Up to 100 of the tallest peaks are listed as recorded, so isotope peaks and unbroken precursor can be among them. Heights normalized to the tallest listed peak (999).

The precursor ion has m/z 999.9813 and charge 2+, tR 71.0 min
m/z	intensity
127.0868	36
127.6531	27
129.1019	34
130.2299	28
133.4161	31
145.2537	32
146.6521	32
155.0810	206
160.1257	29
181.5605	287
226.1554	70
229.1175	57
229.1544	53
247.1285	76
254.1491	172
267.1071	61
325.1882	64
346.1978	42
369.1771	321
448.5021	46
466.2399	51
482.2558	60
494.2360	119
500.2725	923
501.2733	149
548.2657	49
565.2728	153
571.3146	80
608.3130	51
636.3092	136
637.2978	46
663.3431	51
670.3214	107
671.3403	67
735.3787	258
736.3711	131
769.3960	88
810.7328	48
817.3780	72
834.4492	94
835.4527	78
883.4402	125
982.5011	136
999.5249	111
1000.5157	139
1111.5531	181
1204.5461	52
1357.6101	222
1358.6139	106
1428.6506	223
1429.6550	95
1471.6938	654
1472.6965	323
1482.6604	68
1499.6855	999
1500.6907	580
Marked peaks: y2 = 247.13, y3 = 346.20, y5 = 500.27, y6 = 571.31, b7 = 670.32, b8 = 769.40, b9 = 883.44, b10 = 982.50, b11 = 1111.55, b13 = 1357.61, b14 = 1428.65, b15 = 1499.69, y2-H2O = 229.12, y5-H2O = 482.26, b15-NH3 = 1482.66, a15 = 1471.69, int(PG-CO) = 127.09, int(PG) = 155.08, int(PGV) = 254.15, int(APGV) = 325.19, int(PGVD) = 369.18, y5 isotope = 501.27, b13 isotope = 1358.61, b14 isotope = 1429.66, a15 isotope = 1472.70, b15 isotope = 1500.69
Proposed peptides:
1) RGQVGGDVNVEMDAAPGVDL: near certain, 99%
Modifications: none
Molecular formula: C82H135N25O31S
Share of listed intensity explained: 71%
Cleavages seen: 10 of 19
From protein: Keratin, type I cytoskeletal 14 (KRT14, P02533)
Location: 261-280
Protein's organism: Homo sapiens

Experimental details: Species: Homo sapiens. Proteolysis: chymotrypsin. Spectra were recorded on Orbitrap Eclipse using HCD fragmentation.